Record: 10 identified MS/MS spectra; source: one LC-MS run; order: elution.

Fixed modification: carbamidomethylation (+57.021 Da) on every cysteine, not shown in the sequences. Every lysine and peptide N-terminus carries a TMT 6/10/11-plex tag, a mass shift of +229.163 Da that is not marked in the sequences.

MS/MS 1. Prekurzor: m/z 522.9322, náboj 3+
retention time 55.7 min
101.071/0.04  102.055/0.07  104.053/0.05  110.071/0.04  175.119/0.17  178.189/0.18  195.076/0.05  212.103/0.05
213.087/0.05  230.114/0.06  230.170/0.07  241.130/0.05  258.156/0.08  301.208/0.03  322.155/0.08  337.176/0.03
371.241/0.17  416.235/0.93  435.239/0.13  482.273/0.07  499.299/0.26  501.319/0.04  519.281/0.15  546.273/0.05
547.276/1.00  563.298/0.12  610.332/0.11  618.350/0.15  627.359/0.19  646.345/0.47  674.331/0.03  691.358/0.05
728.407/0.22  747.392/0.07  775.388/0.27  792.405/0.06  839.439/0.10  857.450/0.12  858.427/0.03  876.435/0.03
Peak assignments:
175.119 → y1 +R
322.155 → y2 +M[+15.9949]
435.239 → y3 +L
563.298 → y4 +Q
691.358 → y5 +Q
792.405 → y6 +T
301.208 → b1 +A
416.235 → b2 +D
547.276 → b3 +M
646.345 → b4 +V
775.388 → b5 +E
876.435 → b6 +T
258.156 → y2-CH4SO
371.241 → y3-CH4SO
499.299 → y4-CH4SO
546.273 → y4-NH3
627.359 → y5-CH4SO
674.331 → y5-NH3
728.407 → y6-CH4SO
857.450 → y7-CH4SO
858.427 → b6-H2O
519.281 → a3
618.350 → a4
747.392 → a5
212.103 → internal-TQ-H2O
230.114 → internal-TQ
101.071 → imm(Q)
102.055 → imm(E)
104.053 → imm(M)
230.170 → whole tag
Sequences that fit:
1) ADMVETQQLM[+15.9949]R [confident]
PTMs: oxidation on M10; Mass error: +0.2 ppm; Intensity explained: 88%; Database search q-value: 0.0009

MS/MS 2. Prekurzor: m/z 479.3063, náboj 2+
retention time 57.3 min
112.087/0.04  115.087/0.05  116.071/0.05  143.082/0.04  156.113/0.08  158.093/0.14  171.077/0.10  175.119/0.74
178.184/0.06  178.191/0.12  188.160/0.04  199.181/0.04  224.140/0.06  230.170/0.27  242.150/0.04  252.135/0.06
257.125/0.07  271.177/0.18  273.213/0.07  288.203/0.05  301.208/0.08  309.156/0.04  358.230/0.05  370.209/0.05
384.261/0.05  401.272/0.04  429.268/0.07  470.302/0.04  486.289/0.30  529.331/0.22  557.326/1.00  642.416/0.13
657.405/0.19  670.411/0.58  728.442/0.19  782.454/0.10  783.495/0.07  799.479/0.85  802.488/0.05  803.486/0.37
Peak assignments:
175.119 → y1 +R
288.203 → y2 +L
657.405 → y7
301.208 → b1 +A
358.230 → b2 +G
429.268 → b3 +A
486.289 → b4 +G
557.326 → b5 +A
670.411 → b6 +L
783.495 → b7 +L
158.093 → y1-NH3
271.177 → y2-NH3
384.261 → y3-NH3
273.213 → a1
401.272 → a3
529.331 → a5
642.416 → a6
470.302 → p-H2O++
242.150 → internal-GAL
257.125 → internal-GAGA
112.087 → imm(R-NH3)
230.170 → whole tag
Sequences that fit:
1) AGAGALLR [confident]
PTMs: only the fixed ones; Mass error: +1.1 ppm; Intensity explained: 65%; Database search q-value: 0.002

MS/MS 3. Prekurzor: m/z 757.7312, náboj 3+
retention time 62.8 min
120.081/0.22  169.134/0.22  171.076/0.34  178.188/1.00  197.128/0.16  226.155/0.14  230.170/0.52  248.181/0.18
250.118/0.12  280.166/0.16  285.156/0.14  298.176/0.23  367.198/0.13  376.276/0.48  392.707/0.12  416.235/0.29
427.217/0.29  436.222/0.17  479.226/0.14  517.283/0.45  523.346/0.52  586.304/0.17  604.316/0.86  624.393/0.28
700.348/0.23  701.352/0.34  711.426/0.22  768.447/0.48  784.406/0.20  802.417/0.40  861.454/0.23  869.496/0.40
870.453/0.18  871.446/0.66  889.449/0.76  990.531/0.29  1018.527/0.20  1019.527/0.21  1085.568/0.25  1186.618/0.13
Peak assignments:
376.276 → y1 +K
523.346 → y2 +F
624.393 → y3 +T
711.426 → y4 +S
768.447 → y5 +G
869.496 → y6 +T
517.283 → b3 +SAE
604.316 → b4 +S
802.417 → b6 +PT
889.449 → b7 +S
1085.568 → b9 +PV
1186.618 → b10 +T
586.304 → b4-H2O
784.406 → b6-H2O
871.446 → b7-H2O
861.454 → a7
169.134 → internal-PV-CO
197.128 → internal-PV
280.166 → internal-PVT-H2O
298.176 → internal-PVT
120.081 → imm(F)
230.170 → whole tag
Sequences that fit:
1) SAESPTSPVTSETGSTFK [confident]
PTMs: only the fixed ones; Mass error: +1.5 ppm; Intensity explained: 64%; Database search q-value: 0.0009

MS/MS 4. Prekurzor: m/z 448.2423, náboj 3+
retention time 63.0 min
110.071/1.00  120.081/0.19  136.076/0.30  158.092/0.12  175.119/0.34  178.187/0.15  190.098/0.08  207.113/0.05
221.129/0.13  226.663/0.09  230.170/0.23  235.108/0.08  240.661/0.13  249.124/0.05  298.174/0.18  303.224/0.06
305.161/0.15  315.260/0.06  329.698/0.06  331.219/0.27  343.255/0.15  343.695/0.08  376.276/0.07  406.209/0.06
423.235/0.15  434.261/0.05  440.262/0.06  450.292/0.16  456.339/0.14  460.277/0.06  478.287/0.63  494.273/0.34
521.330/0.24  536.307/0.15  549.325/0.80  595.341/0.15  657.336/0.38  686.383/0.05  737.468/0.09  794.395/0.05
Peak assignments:
175.119 → y1 +R
423.235 → y3 +TF
494.273 → y4 +A
657.336 → y5 +Y
794.395 → y6 +H
331.219 → b1 +T
478.287 → b2 +F
549.325 → b3 +A
686.383 → b4 +H
343.695 → b4++
158.092 → y1-NH3
305.161 → y2-NH3
406.209 → y3-NH3
460.277 → b2-H2O
303.224 → a1
450.292 → a2
521.330 → a3
207.113 → internal-YA-CO
221.129 → internal-TF-CO
235.108 → internal-YA
249.124 → internal-TF
110.071 → imm(H)
120.081 → imm(F)
136.076 → imm(Y)
230.170 → whole tag
Sequences that fit:
1) TFAHYATFR [confident]
PTMs: only the fixed ones; Mass error: +1.3 ppm; Intensity explained: 79%; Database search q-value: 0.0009

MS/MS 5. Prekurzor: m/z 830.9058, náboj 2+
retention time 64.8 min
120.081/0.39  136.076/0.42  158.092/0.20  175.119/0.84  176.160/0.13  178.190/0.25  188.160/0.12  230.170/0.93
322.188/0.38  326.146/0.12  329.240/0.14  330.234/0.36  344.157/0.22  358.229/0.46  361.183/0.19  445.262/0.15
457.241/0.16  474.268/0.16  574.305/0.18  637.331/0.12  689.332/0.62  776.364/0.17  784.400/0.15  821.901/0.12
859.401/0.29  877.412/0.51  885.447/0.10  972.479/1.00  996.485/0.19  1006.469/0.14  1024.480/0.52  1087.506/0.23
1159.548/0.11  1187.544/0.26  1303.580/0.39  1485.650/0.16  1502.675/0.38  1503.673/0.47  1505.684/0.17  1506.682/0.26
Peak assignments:
175.119 → y1 +R
361.183 → y3 +GE
474.268 → y4 +L
637.331 → y5 +Y
784.400 → y6 +F
885.447 → y7 +T
972.479 → y8 +S
1087.506 → y9 +D
1303.580 → y11 +SE
358.229 → b1 +Q
445.262 → b2 +S
574.305 → b3 +E
689.332 → b4 +D
776.364 → b5 +S
877.412 → b6 +T
1024.480 → b7 +F
1187.544 → b8 +Y
158.092 → y1-NH3
344.157 → y3-NH3
457.241 → y4-NH3
859.401 → b6-H2O
1006.469 → b7-H2O
330.234 → a1
996.485 → a7
1159.548 → a8
821.901 → p-H2O++
120.081 → imm(F)
136.076 → imm(Y)
230.170 → whole tag
Sequences that fit:
1) QSEDSTFYLGER [confident]
PTMs: only the fixed ones; Mass error: +1.6 ppm; Intensity explained: 79%; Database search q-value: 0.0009

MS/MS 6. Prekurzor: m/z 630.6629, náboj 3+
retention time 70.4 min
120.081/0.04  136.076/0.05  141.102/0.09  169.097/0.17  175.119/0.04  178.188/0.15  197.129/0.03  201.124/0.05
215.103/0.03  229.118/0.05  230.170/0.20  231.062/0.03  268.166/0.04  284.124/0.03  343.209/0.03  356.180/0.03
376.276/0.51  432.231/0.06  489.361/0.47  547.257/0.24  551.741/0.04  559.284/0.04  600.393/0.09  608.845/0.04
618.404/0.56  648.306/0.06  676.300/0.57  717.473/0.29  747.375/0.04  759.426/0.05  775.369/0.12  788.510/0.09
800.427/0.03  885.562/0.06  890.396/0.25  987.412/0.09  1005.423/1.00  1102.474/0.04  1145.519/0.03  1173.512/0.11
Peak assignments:
376.276 → y1 +K
489.361 → y2 +L
618.404 → y3 +E
717.473 → y4 +V
788.510 → y5 +A
885.562 → y6 +P
432.231 → b2 +SD
547.257 → b3 +D
676.300 → b4 +E
775.369 → b5 +V
890.396 → b6 +D
1005.423 → b7 +D
1102.474 → b8 +P
1173.512 → b9 +A
600.393 → y3-H2O
987.412 → b7-H2O
648.306 → a4
747.375 → a5
1145.519 → a9
141.102 → internal-PA-CO
169.097 → internal-PA
201.124 → internal-EV-CO
215.103 → internal-VD
229.118 → internal-EV
231.062 → internal-DD
268.166 → internal-PAV
284.124 → internal-DPA
230.170 → whole tag
Sequences that fit:
1) SDDEVDDPAVELK [confident]
PTMs: only the fixed ones; Mass error: -0.1 ppm; Intensity explained: 90%; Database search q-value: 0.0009

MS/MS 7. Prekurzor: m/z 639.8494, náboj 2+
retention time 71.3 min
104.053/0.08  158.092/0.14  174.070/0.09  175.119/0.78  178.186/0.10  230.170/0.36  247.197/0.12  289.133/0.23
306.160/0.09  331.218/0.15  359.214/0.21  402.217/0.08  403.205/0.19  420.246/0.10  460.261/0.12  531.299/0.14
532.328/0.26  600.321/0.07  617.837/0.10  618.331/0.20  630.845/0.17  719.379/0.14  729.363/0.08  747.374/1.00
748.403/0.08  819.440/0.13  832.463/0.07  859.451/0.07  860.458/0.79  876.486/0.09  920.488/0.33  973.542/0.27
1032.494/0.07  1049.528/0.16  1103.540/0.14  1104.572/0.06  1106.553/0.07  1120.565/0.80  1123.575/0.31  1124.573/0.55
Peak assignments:
175.119 → y1 +R
306.160 → y2 +M
532.328 → y4 +LL
748.403 → y6 +SE
819.440 → y7 +A
920.488 → y8 +T
359.214 → b1 +E
460.261 → b2 +T
531.299 → b3 +A
618.331 → b4 +S
747.374 → b5 +E
860.458 → b6 +L
973.542 → b7 +L
158.092 → y1-NH3
289.133 → y2-NH3
402.217 → y3-NH3
600.321 → b4-H2O
729.363 → b5-H2O
331.218 → a1
719.379 → a5
832.463 → a6
630.845 → p-H2O++
104.053 → imm(M)
230.170 → whole tag
Sequences that fit:
1) ETASELLMR [confident]
PTMs: only the fixed ones; Mass error: -0.8 ppm; Intensity explained: 66%; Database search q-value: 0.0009

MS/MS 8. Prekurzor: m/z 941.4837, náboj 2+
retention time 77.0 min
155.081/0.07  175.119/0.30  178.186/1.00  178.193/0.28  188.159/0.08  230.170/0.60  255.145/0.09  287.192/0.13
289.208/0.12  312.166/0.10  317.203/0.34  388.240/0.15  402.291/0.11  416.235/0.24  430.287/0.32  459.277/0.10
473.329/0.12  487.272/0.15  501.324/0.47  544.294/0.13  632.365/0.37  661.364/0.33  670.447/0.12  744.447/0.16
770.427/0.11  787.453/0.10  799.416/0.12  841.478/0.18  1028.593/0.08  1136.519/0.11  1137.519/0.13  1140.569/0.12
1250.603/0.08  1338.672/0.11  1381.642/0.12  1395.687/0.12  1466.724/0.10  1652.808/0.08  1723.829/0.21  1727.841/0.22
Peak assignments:
175.119 → y1 +R
1140.569 → y12
1338.672 → y14 +PT
1395.687 → y15 +G
1466.724 → y16 +A
287.192 → b1 +G
416.235 → b2 +E
487.272 → b3 +A
544.294 → b4 +G
799.416 → b7 +PTG
255.145 → y2-NH3
312.166 → y3-NH3
388.240 → a2
459.277 → a3
230.170 → whole tag
Sequences that fit:
1) GEAGPTGPMGAMGPLGPR [fairly confident]
PTMs: only the fixed ones; Mass error: +4.7 ppm; Intensity explained: 32%; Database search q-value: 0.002
Further peaks fit a co-eluting peptide: SLAMLGSSEDNTALSR, charge 2, m/z 940.98; its peaks: b2 430.287, b3 501.324, b4 632.365, y6 661.364, y11 1136.519

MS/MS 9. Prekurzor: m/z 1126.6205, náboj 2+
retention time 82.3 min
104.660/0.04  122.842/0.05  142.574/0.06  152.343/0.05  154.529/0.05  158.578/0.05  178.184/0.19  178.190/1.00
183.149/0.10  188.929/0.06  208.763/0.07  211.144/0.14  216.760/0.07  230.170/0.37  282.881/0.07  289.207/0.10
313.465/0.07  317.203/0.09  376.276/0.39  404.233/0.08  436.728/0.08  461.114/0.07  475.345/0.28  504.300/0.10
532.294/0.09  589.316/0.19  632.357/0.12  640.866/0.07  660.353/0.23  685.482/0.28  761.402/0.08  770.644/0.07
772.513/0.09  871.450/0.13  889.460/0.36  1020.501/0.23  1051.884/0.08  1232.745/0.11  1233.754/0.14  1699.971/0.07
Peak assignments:
376.276 → y1 +K
475.345 → y2 +V
685.482 → y4 +PI
772.513 → y5 +S
1232.745 → y9
317.203 → b1 +S
404.233 → b2 +S
532.294 → b3 +Q
589.316 → b4 +G
660.353 → b5 +A
761.402 → b6 +T
889.460 → b7 +Q
1020.501 → b8 +M
871.450 → b7-H2O
289.207 → a1
504.300 → a3
632.357 → a5
183.149 → internal-PL-CO
211.144 → internal-PL
230.170 → whole tag
1233.754 → y9 13C
Sequences that fit:
1) SSQGATQMPLYSSPIVK [confident]
PTMs: only the fixed ones; Mass error: -1.0 ppm; Intensity explained: 62%; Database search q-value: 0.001

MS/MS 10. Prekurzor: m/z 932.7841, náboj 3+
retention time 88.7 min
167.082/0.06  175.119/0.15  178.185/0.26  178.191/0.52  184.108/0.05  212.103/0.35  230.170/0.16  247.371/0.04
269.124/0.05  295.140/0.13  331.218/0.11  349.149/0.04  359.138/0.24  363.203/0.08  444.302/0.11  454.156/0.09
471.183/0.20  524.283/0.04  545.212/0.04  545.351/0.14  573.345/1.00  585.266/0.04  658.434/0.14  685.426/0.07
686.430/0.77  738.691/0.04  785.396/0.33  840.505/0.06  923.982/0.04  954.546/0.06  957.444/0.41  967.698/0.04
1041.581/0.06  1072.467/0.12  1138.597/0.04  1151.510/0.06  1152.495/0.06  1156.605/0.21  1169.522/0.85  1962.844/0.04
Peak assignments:
175.119 → y1 +R
524.283 → y4 +SYV
785.396 → y6 +FN
957.444 → y8 +GD
1072.467 → y9 +D
1169.522 → y10 +P
585.266 → y10++
331.218 → b1 +T
444.302 → b2 +L
573.345 → b3 +E
686.430 → b4 +I
840.505 → b6 +PG
954.546 → b7 +N
1041.581 → b8 +S
1156.605 → b9 +D
1151.510 → y10-H2O
1152.495 → y10-NH3
1138.597 → b9-H2O
545.351 → a3
658.434 → a4
184.108 → internal-PN-CO
212.103 → internal-PN
269.124 → internal-PGN
349.149 → internal-FNS
359.138 → internal-PNM[+15.9949]
471.183 → internal-PGNSD
230.170 → whole tag
Sequences that fit:
1) TLEIPGNSDPNM[+15.9949]IPDGDFNSYVR [confident]
PTMs: oxidation on M12; Mass error: +1.1 ppm; Intensity explained: 80%; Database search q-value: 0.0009

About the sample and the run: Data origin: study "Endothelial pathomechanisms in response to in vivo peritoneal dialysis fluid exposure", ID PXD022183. The sample comes from Homo sapiens. The study examines how exposure to conventional glucose-based peritoneal dialysis fluid changes the proteome of peritoneal vascular endothelium. Omental arterioles were micro-dissected from biopsies of children on peritoneal dialysis and of age-matched controls with normal renal function, then compared by TMT multiplexed proteomics; a parallel in vitro endothelial cell model tested dialysis fluid with and without alanyl-glutamine. enzyme=trypsin. Precursors were fragmented using HCD; instrument: Q Exactive.